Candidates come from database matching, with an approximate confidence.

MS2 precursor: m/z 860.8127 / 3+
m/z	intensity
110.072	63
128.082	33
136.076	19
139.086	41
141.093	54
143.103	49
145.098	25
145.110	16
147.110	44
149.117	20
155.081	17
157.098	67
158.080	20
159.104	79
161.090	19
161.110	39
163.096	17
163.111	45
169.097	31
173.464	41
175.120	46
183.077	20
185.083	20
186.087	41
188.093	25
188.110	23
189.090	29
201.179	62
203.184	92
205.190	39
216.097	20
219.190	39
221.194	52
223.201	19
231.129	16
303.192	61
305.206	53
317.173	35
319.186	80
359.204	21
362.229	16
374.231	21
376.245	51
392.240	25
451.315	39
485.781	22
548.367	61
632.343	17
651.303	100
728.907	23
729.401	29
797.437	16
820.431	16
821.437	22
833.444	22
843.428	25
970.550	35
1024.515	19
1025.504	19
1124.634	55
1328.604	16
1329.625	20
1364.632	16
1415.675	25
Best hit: [iTRAQ8plex]-AC[Carbamidomethyl]DPIYK[iTRAQ8plex]PGPPNNPK[iTRAQ8plex], 99%
Molecular formula: C95[13C]21H186N29[15N]3O31S | Calculated monoisotopic mass: 2579.4298 Da | Error: -5.2 ppm | Bonds covered: 7 of 14 | Neutral mass: 2579.416 Da | Stretches of unproven order: C2-D3, P4-Y6, P8-G9, P10-N13
Ion assignments:
110.072	63	?
128.082	33	?
136.076	19	imm. Y
139.086	41	?
141.093	54	?
143.103	49	?
145.098	25	?
145.110	16	?
147.110	44	?
149.117	20	?
155.081	17	?
157.098	67	?
158.080	20	?
159.104	79	?
161.090	19	?
161.110	39	?
163.096	17	?
163.111	45	?
169.097	31	?
173.464	41	?
175.120	46	?
183.077	20	?
185.083	20	?
186.087	41	?
188.093	25	?
188.110	23	?
189.090	29	?
201.179	62	?
203.184	92	?
205.190	39	?
216.097	20	?
219.190	39	?
221.194	52	?
223.201	19	?
231.129	16	?
303.192	61	?
305.206	53	?
317.173	35	?
319.186	80	?
359.204	21	?
362.229	16	?
374.231	21	?
376.245	51	b1
392.240	25	?
451.315	39	y1
485.781	22	y6++
548.367	61	y2
632.343	17	?
651.303	100	b3
728.907	23	b7++
729.401	29	?
797.437	16	b9-NH3++
820.431	16	?
821.437	22	?
833.444	22	?
843.428	25	b5-H2O
970.550	35	y6
1024.515	19	b6
1025.504	19	?
1124.634	55	y8
1328.604	16	?
1329.625	20	?
1364.632	16	?
1415.675	25	?

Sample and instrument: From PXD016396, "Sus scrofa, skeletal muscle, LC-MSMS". Species sampled: Sus scrofa domesticus. The sample: run type: fraction series; strain: Duroc x Landrace x Large White crossbred; material: longissimus dorsi skeletal muscle; multiplexed diets: control (1.31% lysine), lysine deficiency (0.83% lysine), lysine rescue, pooled reference; fraction: 14. Protein digestion was performed with trypsin. Recorded with HCD fragmentation (instrument: Orbitrap Fusion).